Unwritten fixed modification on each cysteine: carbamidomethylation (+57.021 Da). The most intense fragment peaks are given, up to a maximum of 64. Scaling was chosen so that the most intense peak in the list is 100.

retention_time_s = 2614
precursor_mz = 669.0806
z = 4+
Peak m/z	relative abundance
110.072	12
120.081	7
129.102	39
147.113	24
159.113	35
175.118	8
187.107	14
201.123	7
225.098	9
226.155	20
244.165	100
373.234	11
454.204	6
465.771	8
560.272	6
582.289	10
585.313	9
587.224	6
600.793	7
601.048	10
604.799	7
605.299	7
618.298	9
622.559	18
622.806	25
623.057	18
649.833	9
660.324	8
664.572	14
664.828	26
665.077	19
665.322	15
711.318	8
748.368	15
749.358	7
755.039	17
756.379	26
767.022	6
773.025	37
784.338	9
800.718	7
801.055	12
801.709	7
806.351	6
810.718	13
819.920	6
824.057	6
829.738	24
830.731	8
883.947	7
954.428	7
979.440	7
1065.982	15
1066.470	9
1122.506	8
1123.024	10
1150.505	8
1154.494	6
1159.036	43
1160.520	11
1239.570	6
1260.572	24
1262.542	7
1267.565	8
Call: SVSHGSNHTQKPDEQRSEPSAGIPK
Chance of being right: 0.98
Other contenders: -
Mods: none
Precursor error: +1.1 ppm
Share of listed intensity explained: 60%
Bond coverage: 12 of 24
Protein: Protein PRRC2C (PRRC2C, Q9Y520)
Protein positions: 924-948
Organism: Homo sapiens
Order taken from the database: S1-V2, G5-H8, P12-D13, Q15-G22
Interpreted peaks: y2 = 244.165, b22^2 = 1159.036, y1-18 = 129.102, b22^3 = 773.025, a2 = 159.113, p-17^4 = 664.828, y23^3 = 829.738, y1 = 147.113, y2-18 = 226.155, p-17^4+i = 665.077, y21^3 = 755.039, p-18^4 = 664.572, b2 = 187.107, b23^3 = 810.718, imm(H) = 110.072, y22^3+i = 801.055, b11^2 = 582.289, y22^4+i = 601.048, int SH = 225.098, y11^2 = 585.313, y12^2 = 649.833, b22-17^2 = 1150.505, y22^4 = 600.793, y16^2 = 883.947, y22^3 = 800.718, y15^2 = 819.920, b8 = 806.351, b9^2 = 454.204

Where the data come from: Sample organism: Homo sapiens. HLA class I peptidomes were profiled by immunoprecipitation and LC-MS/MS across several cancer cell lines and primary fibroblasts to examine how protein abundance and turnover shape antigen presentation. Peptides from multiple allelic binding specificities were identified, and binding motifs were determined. Conditions of this sample: strain: HCC1937; material: cells; extract: HLA class I bound peptides (immunoprecipitation); method: Q Exactive. Spectra were acquired by HCD fragmentation.